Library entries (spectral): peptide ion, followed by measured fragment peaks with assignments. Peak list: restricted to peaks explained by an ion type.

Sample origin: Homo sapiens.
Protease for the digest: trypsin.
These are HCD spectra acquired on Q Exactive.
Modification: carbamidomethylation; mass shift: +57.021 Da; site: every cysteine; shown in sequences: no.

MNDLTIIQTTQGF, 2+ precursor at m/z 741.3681
	104.053	0.168 Imm-M
	120.080	1.000 Imm-F
	166.085	0.280 y1
	223.107	0.124 y2
	246.089	0.078 b2
	333.155	0.174 y3-H2O
	361.117	0.314 b3
	474.199	0.120 b4
	557.234	0.119 b5-H2O
	558.226	0.081 b5-NH3
	670.316	0.113 b6-H2O
	688.331	0.083 b6
Certainty: secure

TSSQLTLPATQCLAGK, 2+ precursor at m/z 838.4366
	129.101	0.077 y1-H2O
	133.042	0.050 Imm-C(cam)
	147.111	0.075 y1
	189.086	0.089 b2
	204.133	0.060 y2
	242.149	0.064 internal-LAG
	386.165	0.073 b4-H2O
	404.177	0.057 b4
	499.254	0.063 b5-H2O
	517.263	0.115 b5
	548.286	0.125 y5
	558.238	0.074 internal-PATQC
	600.298	0.089 b6-H2O
	777.399	0.069 y7
	848.429	0.062 y8
	945.476	1.000 y9
	1058.572	0.165 y10
	1159.618	0.212 y11
	1272.694	0.091 y12
Certainty: secure

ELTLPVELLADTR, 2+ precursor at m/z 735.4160
	175.118	0.495 y1
	215.138	0.412 a2
	225.123	0.235 b2-H2O
	243.132	0.377 b2
	276.165	0.393 y2
	326.169	0.437 b3-H2O
	344.180	0.187 b3
	439.248	0.082 b4-H2O
	575.314	0.086 y5
	688.392	0.104 y6
	1013.557	1.000 y9
	1126.640	0.083 y10
Certainty: secure